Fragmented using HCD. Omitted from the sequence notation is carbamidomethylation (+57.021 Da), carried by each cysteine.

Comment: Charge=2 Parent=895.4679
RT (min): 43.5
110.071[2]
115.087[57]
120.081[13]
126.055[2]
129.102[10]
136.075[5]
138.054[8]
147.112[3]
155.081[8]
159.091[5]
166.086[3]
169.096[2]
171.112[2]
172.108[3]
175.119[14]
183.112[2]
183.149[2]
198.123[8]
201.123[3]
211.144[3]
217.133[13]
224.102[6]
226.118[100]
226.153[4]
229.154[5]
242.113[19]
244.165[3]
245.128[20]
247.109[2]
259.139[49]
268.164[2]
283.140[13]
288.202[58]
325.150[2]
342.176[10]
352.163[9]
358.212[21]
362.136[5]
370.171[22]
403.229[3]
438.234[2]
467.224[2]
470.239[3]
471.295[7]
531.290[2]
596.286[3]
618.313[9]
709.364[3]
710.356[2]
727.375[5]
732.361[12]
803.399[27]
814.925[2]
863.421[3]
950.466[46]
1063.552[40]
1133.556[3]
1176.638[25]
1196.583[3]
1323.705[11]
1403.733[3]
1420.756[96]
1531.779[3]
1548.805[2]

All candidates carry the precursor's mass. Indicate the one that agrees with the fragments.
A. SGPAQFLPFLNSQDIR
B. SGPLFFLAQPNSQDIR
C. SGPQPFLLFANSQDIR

C

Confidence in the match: firm
Assigned peaks: 226.118 internal-PQ, 1420.756 y12, 288.202 y2, 950.466 y8, 1063.552 y9, 803.399 y7, 1176.638 y10, 370.171 b4, 358.212 internal-PFL, 245.128 internal-PF, 242.113 b3, 175.119 y1, 120.081 immonium F, 283.140 internal-GPQ, 217.133 internal-PF-CO, 732.361 y6, 1323.705 y11, 342.176 a4, 618.313 y5, 352.163 b4-H2O, 155.081 internal-GP, 198.123 internal-PQ-CO, 471.295 internal-PFLL, 224.102 b3-H2O, 727.375 b7, 470.239 internal-PQPF, 403.229 y3, 1403.733 y12-NH3, 1531.779 y13-NH3, 596.286 b6-H2O, 709.364 b7-H2O, 531.290 y4, 467.224 b5, 814.925 y14-NH3++, 710.356 b7-NH3, 1548.805 y13